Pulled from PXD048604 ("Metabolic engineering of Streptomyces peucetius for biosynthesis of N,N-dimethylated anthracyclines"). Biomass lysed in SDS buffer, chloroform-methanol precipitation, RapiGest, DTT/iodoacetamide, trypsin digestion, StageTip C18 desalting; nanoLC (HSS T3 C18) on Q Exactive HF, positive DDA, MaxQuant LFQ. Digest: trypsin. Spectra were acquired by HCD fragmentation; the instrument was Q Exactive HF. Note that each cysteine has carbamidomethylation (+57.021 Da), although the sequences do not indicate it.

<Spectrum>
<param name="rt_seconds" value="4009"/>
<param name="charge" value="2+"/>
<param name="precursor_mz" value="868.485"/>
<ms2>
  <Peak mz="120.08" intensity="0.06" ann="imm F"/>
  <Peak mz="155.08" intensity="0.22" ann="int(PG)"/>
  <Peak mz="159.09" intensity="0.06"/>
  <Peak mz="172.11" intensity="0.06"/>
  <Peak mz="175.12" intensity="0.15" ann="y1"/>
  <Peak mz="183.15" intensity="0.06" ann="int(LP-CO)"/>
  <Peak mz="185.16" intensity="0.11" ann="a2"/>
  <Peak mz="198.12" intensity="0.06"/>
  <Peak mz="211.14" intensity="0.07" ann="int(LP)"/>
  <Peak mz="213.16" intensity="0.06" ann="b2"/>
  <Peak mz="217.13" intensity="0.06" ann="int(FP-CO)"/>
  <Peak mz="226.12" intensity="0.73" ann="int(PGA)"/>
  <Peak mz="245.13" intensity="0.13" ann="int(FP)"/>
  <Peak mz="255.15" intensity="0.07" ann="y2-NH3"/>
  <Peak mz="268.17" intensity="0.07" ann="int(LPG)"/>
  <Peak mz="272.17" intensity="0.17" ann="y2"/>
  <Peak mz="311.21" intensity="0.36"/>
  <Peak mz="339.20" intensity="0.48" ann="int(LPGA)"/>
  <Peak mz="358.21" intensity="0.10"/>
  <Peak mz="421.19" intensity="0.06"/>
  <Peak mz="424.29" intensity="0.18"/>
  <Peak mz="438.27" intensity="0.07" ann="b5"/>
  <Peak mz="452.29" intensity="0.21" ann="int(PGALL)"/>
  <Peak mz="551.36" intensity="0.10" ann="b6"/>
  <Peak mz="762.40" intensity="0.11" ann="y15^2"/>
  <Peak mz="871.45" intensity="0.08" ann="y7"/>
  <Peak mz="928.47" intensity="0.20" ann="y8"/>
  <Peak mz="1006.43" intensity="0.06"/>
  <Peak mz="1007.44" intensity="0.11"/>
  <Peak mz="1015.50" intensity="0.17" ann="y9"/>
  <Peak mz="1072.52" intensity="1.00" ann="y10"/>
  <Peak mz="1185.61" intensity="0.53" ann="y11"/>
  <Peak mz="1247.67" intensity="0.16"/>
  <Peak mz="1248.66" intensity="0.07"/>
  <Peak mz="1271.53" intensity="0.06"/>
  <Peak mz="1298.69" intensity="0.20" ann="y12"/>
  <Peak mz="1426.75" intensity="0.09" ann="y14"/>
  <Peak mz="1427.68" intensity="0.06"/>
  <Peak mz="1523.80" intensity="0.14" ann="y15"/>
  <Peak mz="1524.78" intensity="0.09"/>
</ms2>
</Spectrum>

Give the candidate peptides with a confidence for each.
VLPGALLGSGFSFAFPR
Confidence: 0.99
Could also be: none found

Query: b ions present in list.
b2, b5 and b6.

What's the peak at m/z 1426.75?
For m/z 1426.75, the assignment is y14: the last 14 residues (GALLGSGFSFAFPR), charge 1+.